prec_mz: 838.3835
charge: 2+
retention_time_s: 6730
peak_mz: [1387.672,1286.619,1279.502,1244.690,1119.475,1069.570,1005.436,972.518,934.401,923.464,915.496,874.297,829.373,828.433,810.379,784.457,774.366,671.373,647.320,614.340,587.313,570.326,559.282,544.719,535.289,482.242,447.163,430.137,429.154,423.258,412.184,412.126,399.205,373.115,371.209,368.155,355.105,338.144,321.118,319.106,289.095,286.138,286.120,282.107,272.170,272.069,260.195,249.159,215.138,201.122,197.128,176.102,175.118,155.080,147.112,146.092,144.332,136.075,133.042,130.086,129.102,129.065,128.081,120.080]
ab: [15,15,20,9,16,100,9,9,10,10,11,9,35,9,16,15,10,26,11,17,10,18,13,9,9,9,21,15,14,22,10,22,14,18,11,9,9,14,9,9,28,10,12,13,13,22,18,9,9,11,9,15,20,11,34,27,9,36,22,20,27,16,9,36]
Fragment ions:
147.112  y1
260.195  y2
423.258  y3
570.326  y4
671.373  y5
784.457  y6
915.496  y7
972.518  y8
1069.570  y9
535.289  y9++
1286.619  y11
1387.672  y12
289.095  b2
447.163  b4
129.102  y1-H2O
130.086  y1-NH3
272.069  b2-NH3
373.115  b3-NH3
429.154  b4-H2O
430.137  b4-NH3
874.297  b8-H2O
829.373  parent-H2O++
155.080  int PG
197.128  int IT-H2O
215.138  int IT
286.120  int PGM
319.106  int C[Carbamidomethyl]TG
399.205  int PGMI
412.184  int TFY
647.320  int PGMITF
120.080  F immonium
133.042  C(cam) immonium
136.075  Y immonium
Best hit: QC[Carbamidomethyl]TGC[Carbamidomethyl]PGMITFYIK (near certain)
Modified residues: carbamidomethylation on C2 and carbamidomethylation on C5; Monoisotopic mass: 1674.7568 Da; Precursor error: -2.6 ppm; Share of listed intensity explained: 63%; Bonds covered: 12 of 13; Protein match: Cystathionine gamma-lyase (CTH, A0A671Z3D7); Protein positions: 311-324; Species: Sparus aurata

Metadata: The sample was taken from Sparus aurata. Conditions of this sample: material: skin mucus; treatment: repeated net-handling. Digestion was done with trypsin. Instrument of acquisition: Q Exactive.